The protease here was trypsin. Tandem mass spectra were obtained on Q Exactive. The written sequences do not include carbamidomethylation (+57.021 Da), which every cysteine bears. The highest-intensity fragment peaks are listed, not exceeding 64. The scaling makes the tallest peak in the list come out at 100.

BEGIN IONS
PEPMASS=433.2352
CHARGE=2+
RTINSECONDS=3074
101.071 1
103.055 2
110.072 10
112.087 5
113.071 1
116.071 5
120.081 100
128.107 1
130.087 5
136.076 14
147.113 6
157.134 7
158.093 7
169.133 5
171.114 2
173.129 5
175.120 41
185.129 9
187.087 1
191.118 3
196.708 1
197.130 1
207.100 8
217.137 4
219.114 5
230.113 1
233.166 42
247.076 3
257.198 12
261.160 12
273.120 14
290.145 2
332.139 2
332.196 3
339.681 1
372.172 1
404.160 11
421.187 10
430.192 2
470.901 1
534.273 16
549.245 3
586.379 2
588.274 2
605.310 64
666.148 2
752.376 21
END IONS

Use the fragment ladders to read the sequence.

The precursor, m/z 433.2352 with charge state 2+, has neutral mass 864.456 Da.

The y-ion series, read from the C-terminus, with a start of 19.018 (water plus a proton):
y1 175.120: +156.102 = R
y2 290.145: +115.025 = D
y3 421.187: +131.042 = M
y4 534.273: +113.086 = L/I
y5 605.310: +71.037 = A
y6 752.376: +147.066 = F
The gap from the last y ion to the whole peptide (MH+) is 113.09, which corresponds to L/I

From the N-terminus, the b series, with one proton (1.007) as its origin:
b2 261.160: +260.153 = a mass that would fit F + L/I
b3 332.196: +71.036 = A

Answer: the peptide is LFALMDR, with calculated mass 864.453 Da. The mass differences alone cannot distinguish L from I.

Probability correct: 99%
Annotated peaks:
175.120: y(1)
290.145: y(2)
421.187: y(3)
534.273: y(4)
605.310: y(5)
752.376: y(6)
261.160: b(2)
332.196: b(3)
158.093: y(1)-NH3
273.120: y(2)-NH3
404.160: y(3)-NH3
233.166: a(2)
157.134: internal AL-CO
185.129: internal AL
191.118: internal FA-CO
219.114: internal FA
247.076: internal MD
112.087: immonium R-NH3
120.081: immonium F